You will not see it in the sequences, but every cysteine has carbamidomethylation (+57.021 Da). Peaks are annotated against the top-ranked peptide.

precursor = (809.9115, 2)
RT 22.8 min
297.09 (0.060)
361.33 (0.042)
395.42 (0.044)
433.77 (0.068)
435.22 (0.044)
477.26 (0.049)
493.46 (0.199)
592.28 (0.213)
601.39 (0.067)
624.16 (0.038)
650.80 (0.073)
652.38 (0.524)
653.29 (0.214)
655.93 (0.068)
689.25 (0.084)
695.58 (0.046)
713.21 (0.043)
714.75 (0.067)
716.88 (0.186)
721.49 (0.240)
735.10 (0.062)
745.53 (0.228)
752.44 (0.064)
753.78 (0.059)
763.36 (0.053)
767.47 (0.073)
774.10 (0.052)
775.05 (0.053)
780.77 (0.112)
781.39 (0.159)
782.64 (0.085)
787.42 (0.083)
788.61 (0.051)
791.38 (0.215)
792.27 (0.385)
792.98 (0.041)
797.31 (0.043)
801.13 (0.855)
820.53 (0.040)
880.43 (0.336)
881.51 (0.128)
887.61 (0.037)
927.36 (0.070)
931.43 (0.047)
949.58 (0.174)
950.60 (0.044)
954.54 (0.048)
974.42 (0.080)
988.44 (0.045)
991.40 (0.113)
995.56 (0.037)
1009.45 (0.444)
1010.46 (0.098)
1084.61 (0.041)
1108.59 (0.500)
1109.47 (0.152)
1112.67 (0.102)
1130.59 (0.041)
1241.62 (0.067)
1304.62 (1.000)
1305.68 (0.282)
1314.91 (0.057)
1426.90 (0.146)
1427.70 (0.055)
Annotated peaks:
361.33 → y3
652.38 → y5
781.39 → y6
880.43 → y7
1009.45 → y8
1108.59 → y9
1304.62 → y11
716.88 → y12²⁺
745.53 → y13²⁺
1130.59 → b10
763.36 → y6-H2O
991.40 → y8-H2O
297.09 → b3-H2O
592.28 → b6-H2O
721.49 → b7-H2O
820.53 → b8-H2O
949.58 → b9-H2O
1112.67 → b10-H2O
1241.62 → b11-NH3
801.13 → parent-H2O²⁺
653.29 → y5 13C
881.51 → y7 13C
1010.46 → y8 13C
1109.47 → y9 13C
1305.68 → y11 13C
First choice: EGKPVVEVEYQGER
Reliability: 99%
Mods: none
Error: +5.3 ppm
Share of listed intensity explained: 68%
Cleavages seen: 10 of 13
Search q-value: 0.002
Organism: Trypanosoma brucei
Neutral mass: 1617.808 Da

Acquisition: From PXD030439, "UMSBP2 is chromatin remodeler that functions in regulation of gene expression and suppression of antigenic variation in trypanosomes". The sample was taken from Trypanosoma brucei. Sample conditions: material: cell lysate; treatment: affinity pull-down with TbUMSBP2 bait; extract: high-salt eluate, SDS-PAGE gel band, tryptic digest. Protease for the digest: trypsin. Peptides were fragmented with CID and the spectra were recorded on LTQ Orbitrap. The fragment scans are low resolution (about ±0.5 m/z).